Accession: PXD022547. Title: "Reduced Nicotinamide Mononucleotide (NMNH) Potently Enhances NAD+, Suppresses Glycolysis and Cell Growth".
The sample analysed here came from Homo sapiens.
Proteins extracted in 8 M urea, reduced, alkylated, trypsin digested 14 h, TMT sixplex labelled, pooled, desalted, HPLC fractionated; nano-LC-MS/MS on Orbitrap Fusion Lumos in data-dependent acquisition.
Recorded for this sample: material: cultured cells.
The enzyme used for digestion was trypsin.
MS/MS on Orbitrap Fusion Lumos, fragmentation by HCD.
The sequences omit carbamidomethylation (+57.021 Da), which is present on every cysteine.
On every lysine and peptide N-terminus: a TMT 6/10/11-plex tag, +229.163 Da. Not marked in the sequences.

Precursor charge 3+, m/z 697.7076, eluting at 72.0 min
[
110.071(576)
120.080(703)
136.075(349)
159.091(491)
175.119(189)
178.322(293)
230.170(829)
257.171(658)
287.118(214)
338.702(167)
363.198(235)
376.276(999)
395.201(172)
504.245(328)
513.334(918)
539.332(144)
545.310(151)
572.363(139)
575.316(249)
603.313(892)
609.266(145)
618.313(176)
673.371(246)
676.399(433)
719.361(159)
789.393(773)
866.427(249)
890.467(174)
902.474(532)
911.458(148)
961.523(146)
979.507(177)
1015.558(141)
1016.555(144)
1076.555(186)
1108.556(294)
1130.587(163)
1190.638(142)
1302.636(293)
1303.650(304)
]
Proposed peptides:
* CNVWILDGDLYHK, probability 99%
Mods: only the fixed ones
Monoisotopic mass: 2090.1025 Da
Error: -0.7 ppm
Explained intensity: 70%
Cleavages seen: 10 of 12
Residues whose order the peaks leave open: C1-N2, G8-D9
Fragment assignments: 376.276 = y_1+, 513.334 = y_2+, 257.171 = y_2++, 676.399 = y_3+, 338.702 = y_3++, 961.523 = y_6+, 1076.555 = y_7+, 504.245 = b_2+, 603.313 = b_3+, 789.393 = b_4+, 902.474 = b_5+, 1015.558 = b_6+, 1130.587 = b_7+, 1302.636 = b_9+, 575.316 = a_3+, 110.071 = immonium H, 136.075 = immonium Y, 159.091 = immonium W, 230.170 = intact tag, 1016.555 = b_6+ 13C, 1303.650 = b_9+ 13C